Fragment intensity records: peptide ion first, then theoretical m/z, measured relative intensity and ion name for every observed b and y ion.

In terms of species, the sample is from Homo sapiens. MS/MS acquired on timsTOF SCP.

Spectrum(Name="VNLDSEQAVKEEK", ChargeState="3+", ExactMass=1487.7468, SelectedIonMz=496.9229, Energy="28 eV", mz=[405.20, 416.23, 524.27, 533.29, 581.78, 632.36, 638.33, 658.30, 703.40, 831.46, 960.50, 1047.53], i=[558, 668, 818, 564, 642, 999, 584, 578, 551, 675, 389, 590], ion=["y3", "y7++", "y9++", "y4", "y10++", "y5", "y11++", "b6", "y6", "y7", "y8", "y9"])

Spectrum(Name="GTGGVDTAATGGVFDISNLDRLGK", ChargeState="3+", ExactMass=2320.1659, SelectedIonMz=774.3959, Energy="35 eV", mz=[159.08, 372.19, 473.32, 588.26, 588.35, 867.46, 902.51, 945.43, 975.50, 1015.59, 1053.54, 1082.06], i=[65, 999, 622, 340, 188, 869, 630, 833, 536, 652, 680, 767], ion=["b2", "b5", "y4", "b7", "y5", "y17++", "y8", "b12", "y19++", "y9", "y21++", "y22++"])

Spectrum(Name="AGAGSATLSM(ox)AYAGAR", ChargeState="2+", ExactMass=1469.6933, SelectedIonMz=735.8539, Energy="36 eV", mz=[374.21, 415.19, 516.24, 537.28, 608.32, 629.33, 755.35, 842.38, 955.47, 1056.51, 1097.49, 1127.55, 1214.58], i=[876, 456, 629, 598, 407, 382, 579, 999, 444, 271, 567, 55, 216], ion=["y4", "b6", "b7", "y5", "y6", "b8", "y7", "y8", "y9", "y10", "b12", "y11", "y12"])

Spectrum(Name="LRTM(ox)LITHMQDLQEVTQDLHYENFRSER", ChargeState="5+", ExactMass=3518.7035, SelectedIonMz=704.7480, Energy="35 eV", mz=[423.25, 469.23, 491.78, 557.30, 619.29, 631.36, 675.83, 678.84, 733.34, 735.38, 744.44, 797.37, 799.41, 808.41, 845.49, 847.90, 863.93, 897.43, 913.47, 961.95, 1025.98, 1210.61], i=[999, 637, 756, 612, 462, 575, 812, 780, 549, 743, 337, 649, 662, 169, 356, 918, 624, 393, 556, 393, 137, 312], ion=["b7++", "y7++", "b8++", "b9++", "y9++", "b5", "y10++", "b11++", "y11++", "b12++", "b6", "y12++", "b13++", "y6", "b7", "y13++", "b14++", "y14++", "b15++", "y15++", "y16++", "b20++"])

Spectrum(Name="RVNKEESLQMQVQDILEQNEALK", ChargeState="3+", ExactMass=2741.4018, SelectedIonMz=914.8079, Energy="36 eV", mz=[331.23, 498.31, 542.79, 574.32, 608.31, 672.34, 702.38, 721.87, 756.40, 785.90, 831.42, 843.42, 899.96, 944.50, 956.50, 1021.02, 1057.59, 1172.62, 1242.11, 1343.67], i=[606, 627, 717, 482, 937, 792, 62, 723, 999, 682, 840, 248, 565, 241, 420, 558, 358, 227, 847, 386], ion=["y3", "b4", "b9++", "y5", "b10++", "b11++", "y6", "b12++", "b6", "b13++", "y7", "b14++", "b15++", "y8", "b16++", "b17++", "y9", "y10", "b21++", "b11"])

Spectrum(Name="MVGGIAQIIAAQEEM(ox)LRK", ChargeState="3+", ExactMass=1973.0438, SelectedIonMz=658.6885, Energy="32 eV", mz=[231.12, 288.14, 345.16, 458.24, 510.76, 529.28, 546.28, 563.33, 602.82, 657.34, 659.36, 692.38, 723.39, 758.91, 770.42, 815.45, 821.42, 843.96, 872.47, 883.51, 922.01, 949.48, 1020.51, 1091.55, 1204.64], i=[307, 440, 446, 430, 307, 297, 610, 538, 159, 435, 563, 379, 553, 681, 133, 405, 323, 999, 574, 635, 738, 256, 379, 405, 476], ion=["b2", "b3", "b4", "b5", "y8++", "b6", "y9++", "y4", "y10++", "b7", "y11++", "y5", "y12++", "y13++", "b8", "y14++", "y6", "y15++", "y16++", "b9", "y17++", "y7", "y8", "y9", "y10"])

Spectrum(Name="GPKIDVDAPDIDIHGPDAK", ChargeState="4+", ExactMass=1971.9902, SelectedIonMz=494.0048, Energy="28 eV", mz=[430.23, 487.25, 511.29, 589.30, 610.36, 725.38, 796.42, 852.42], i=[299, 683, 897, 914, 717, 675, 999, 828], ion=["y4", "y5", "b5", "y11++", "b6", "b7", "b8", "y8"])

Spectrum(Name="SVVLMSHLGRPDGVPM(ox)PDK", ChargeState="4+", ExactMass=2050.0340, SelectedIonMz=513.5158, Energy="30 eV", mz=[262.14, 359.19, 486.23, 506.23, 592.79, 603.28, 617.33, 649.33, 754.39, 759.37, 826.90, 883.44, 971.45], i=[617, 865, 194, 650, 764, 603, 181, 322, 999, 309, 510, 456, 436], ion=["y2", "y3", "y9++", "y4", "y11++", "y5", "b6", "y12++", "b7", "y7", "y15++", "y16++", "y9"])

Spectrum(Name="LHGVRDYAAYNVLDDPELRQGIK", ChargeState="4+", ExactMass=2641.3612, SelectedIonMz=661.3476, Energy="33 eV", mz=[251.15, 260.20, 308.17, 317.22, 407.24, 421.22, 456.74, 470.78, 492.26, 528.30, 573.79, 585.81, 601.38, 630.81, 642.35, 691.89, 714.46, 736.89, 748.91, 794.40, 830.44, 843.50, 851.91, 865.96, 912.47, 940.56, 983.51, 1055.58, 1170.61], i=[236, 25, 370, 58, 120, 204, 294, 999, 416, 220, 257, 190, 92, 204, 314, 146, 180, 155, 222, 243, 208, 146, 173, 303, 127, 162, 148, 171, 141], ion=["b2", "y2", "b3", "y3", "b4", "b7++", "b8++", "y8++", "b9++", "y9++", "b10++", "y10++", "y5", "b11++", "y11++", "y12++", "y6", "b13++", "y13++", "b14++", "y14++", "y7", "b15++", "y15++", "b8", "y8", "b9", "y9", "y10"])

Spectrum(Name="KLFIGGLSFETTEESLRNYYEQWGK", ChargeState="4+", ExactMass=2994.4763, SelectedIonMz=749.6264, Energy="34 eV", mz=[389.25, 390.21, 502.34, 546.81, 559.36, 616.38, 647.31, 722.35, 729.47, 786.88, 816.50, 851.40, 901.92, 952.44, 963.57, 1012.03, 1016.97, 1092.61], i=[559, 631, 644, 723, 513, 59, 782, 861, 940, 769, 401, 789, 670, 979, 59, 730, 999, 585], ion=["b3", "y3", "b4", "b10++", "b5", "b6", "y5", "y11++", "b7", "y12++", "b8", "y13++", "y14++", "y15++", "b9", "b18++", "y16++", "b10"])